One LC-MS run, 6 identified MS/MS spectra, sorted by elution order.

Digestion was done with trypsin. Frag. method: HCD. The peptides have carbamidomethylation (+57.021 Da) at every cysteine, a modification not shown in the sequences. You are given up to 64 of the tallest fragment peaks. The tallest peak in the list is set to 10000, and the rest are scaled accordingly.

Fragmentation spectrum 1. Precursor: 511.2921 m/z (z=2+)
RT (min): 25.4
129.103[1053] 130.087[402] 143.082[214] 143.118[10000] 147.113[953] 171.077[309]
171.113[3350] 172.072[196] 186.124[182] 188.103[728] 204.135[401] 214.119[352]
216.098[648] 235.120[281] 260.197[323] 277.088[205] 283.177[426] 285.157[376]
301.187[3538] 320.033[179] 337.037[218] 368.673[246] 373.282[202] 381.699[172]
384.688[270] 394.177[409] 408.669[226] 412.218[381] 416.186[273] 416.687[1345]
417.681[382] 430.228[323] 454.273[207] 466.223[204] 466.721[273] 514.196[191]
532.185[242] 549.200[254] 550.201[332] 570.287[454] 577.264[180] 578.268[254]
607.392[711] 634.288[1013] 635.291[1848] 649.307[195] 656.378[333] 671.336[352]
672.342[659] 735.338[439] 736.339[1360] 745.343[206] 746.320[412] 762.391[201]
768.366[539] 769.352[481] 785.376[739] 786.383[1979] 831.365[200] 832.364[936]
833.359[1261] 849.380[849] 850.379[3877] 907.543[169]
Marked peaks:
129.103: y1-H2O+
130.087: y1-NH3+
147.113: y1+
172.072: b2+
260.197: y2+
373.282: y3+
381.699: b7++
454.273: y8++
607.392: y5+
649.307: b6+
762.391: b7+
907.543: y8+
Sequence: NGDKPHLLK
Conf.: fairly confident, 90%
Not ruled out: none close
Likely co-fragmented peptide: AVNTGM(+15.99)EPGK, 2+, precursor 510.24. Ions: b2+ 171.113, y2+ 204.135, b3+ 285.157, y3+ 301.187, y4+ 430.228, y5+ 577.264, y6+ 634.288, y7+ 735.338, y8+ 849.380

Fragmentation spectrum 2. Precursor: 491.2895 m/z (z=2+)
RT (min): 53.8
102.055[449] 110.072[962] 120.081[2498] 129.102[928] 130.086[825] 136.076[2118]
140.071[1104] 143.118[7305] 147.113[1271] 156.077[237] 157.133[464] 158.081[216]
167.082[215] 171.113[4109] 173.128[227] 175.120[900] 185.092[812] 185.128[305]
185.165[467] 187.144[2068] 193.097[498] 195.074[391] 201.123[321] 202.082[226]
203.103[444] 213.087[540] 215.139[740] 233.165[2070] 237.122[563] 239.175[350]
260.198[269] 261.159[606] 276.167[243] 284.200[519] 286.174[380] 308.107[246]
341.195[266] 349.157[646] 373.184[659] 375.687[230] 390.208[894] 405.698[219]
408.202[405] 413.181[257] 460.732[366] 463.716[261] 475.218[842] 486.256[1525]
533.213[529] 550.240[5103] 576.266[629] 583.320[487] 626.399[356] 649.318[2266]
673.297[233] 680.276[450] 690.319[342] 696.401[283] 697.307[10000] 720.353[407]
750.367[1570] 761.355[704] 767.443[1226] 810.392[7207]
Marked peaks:
102.055: Imm-E
110.072: Imm-H
129.102: y1-H2O+
130.086: y1-NH3+
147.113: y1+
187.144: a2+
215.139: b2+
286.174: b3+
341.195: y3+
583.320: y5+
696.401: y6+
767.443: y7+
Sequence: TLAILEGHK
Conf.: fairly confident, 90%
Not ruled out: none close

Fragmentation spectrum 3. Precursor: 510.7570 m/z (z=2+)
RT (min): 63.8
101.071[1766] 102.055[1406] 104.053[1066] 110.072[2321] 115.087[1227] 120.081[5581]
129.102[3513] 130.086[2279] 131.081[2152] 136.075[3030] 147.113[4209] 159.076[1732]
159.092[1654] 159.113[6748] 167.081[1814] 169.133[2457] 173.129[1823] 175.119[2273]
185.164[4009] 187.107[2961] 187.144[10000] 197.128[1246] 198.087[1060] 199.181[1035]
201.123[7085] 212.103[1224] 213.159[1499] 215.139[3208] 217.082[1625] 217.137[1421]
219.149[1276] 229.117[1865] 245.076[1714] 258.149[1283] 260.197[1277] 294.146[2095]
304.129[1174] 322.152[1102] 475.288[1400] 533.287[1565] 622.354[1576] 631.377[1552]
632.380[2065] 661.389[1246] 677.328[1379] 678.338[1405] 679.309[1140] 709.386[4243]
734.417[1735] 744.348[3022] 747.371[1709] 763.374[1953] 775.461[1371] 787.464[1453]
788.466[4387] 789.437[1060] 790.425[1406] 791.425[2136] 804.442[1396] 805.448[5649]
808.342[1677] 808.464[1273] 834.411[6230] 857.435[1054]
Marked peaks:
102.055: Imm-E
104.053: Imm-M
175.119: y1+
185.164: a2+
213.159: b2+
322.152: y2+
679.309: y5+
744.348: y6-CH4SO+
808.342: y6+
857.435: y7-CH4SO+
Sequence: VLEELDM(+15.99)R
Conf.: fairly confident, 90%
Not ruled out: none close

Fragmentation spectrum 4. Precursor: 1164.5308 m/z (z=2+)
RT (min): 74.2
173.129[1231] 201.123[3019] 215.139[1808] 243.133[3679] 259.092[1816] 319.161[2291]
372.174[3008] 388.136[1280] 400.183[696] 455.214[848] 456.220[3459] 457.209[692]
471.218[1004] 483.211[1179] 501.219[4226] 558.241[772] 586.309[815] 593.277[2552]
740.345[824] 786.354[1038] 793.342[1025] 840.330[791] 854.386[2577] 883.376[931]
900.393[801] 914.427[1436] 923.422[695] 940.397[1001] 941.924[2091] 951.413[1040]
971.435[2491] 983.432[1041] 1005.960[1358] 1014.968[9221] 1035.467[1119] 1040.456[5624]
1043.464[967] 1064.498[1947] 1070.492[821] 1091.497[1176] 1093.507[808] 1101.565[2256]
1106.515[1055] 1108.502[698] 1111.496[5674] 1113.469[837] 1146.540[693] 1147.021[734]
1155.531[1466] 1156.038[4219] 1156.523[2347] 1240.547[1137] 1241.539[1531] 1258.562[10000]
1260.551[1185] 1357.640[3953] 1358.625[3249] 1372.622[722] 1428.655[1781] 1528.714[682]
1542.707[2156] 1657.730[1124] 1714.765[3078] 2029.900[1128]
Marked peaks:
215.139: a2+
243.133: b2+
259.092: internal-EE
319.161: y3+
372.174: b3+
388.136: internal-EEE
400.183: internal-LGDN
456.220: y4+
483.211: b4-H2O+
501.219: b4+
593.277: y5+
740.345: y6+
786.354: b7+
854.386: y7+
883.376: b8-NH3+
900.393: b8+
914.427: y17++
971.435: b9+
983.432: y8+
1040.456: y9+
1043.464: y19++
1070.492: b10+
1111.496: y10+
1155.531: precursor-H2O++
1240.547: y11-H2O+
1241.539: y11-NH3+
1258.562: y11+
1357.640: y12+
1428.655: y13+
1542.707: y14+
1657.730: y15+
1714.765: y16+
Sequence: IEEELGDNAVFAGENFHHGDK
Conf.: confident, 99%
Not ruled out: none close

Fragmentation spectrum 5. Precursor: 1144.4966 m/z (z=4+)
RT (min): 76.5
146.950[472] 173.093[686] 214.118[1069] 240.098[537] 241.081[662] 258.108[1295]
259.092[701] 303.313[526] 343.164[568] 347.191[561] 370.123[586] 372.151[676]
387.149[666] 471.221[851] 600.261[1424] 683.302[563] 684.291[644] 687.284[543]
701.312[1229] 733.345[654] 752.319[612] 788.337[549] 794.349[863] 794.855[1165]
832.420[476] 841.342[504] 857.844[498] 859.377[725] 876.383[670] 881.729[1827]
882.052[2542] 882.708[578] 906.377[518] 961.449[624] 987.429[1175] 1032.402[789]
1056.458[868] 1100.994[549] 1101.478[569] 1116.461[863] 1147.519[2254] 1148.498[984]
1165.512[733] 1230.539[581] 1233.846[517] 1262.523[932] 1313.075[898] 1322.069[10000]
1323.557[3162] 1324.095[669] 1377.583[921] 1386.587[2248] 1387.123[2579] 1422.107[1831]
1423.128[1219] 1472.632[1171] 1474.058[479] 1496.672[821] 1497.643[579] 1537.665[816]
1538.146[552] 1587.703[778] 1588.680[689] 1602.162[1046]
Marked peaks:
173.093: internal-TA
214.118: b2+
240.098: internal-EQ-H2O
241.081: internal-EE-H2O
258.108: internal-EQ
259.092: internal-EE
343.164: b3+
347.191: y3+
372.151: internal-NEQ
387.149: internal-EQE
471.221: b4+
600.261: b5+
683.302: b6-H2O+
684.291: b6-NH3+
701.312: b6+
733.345: y6+
788.337: b7+
794.349: y14++
794.855: y14++ M+1
832.420: y7+
859.377: b8+
881.729: y23+++
961.449: y8+
987.429: b9+
1100.994: y19++
1116.461: b10+
1147.519: y10+
1165.512: y20++
1262.523: y11+
1313.075: y23-H2O++
1322.069: y23++
1377.583: y24-H2O++
1386.587: y24++
1422.107: y25++
1472.632: y26++
1587.703: y14+
Sequence: VNEQETSAQEQEEETAEPSEENEDRVPEVDGEEVQEEAEK
Conf.: confident, 99%
Not ruled out: none close

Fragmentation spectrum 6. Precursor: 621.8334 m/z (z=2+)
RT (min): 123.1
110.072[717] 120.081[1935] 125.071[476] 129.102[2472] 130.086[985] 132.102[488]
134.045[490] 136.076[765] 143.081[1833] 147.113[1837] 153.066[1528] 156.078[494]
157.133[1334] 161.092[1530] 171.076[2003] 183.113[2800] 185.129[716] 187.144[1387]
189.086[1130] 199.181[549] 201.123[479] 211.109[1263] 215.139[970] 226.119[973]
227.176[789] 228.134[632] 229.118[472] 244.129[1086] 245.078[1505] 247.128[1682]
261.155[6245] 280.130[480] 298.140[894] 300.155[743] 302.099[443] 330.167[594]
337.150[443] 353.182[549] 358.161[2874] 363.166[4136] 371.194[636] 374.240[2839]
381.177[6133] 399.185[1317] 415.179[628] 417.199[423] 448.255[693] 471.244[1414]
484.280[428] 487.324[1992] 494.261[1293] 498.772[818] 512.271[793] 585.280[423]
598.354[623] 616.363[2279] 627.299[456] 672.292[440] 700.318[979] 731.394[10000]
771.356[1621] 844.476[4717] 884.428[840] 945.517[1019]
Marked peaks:
129.102: y1-H2O+
130.086: y1-NH3+
147.113: y1+
161.092: internal-ST-CO
171.076: internal-ST-H2O
183.113: a2+
187.144: internal-TL-CO
189.086: internal-ST
199.181: internal-LL-CO
201.123: internal-LD-CO
211.109: b2+
215.139: internal-TL
227.176: internal-LL
228.134: internal-LN
229.118: internal-LD
244.129: y2-NH3+
245.078: internal-DE
261.155: y2+
280.130: b3-H2O+
298.140: b3+
330.167: internal-TLD
358.161: internal-LDE
371.194: a4+
374.240: y3+
381.177: b4-H2O+
399.185: b4+
417.199: internal-STLD
471.244: internal-LDEL
484.280: a5+
487.324: y4+
494.261: b5-H2O+
512.271: b5+
598.354: y5-H2O+
616.363: y5+
627.299: b6+
731.394: y6+
844.476: y7+
945.517: y8+
Sequence: (-17.03)-QVSTLDELLNK
Conf.: confident, 99%
Not ruled out: none close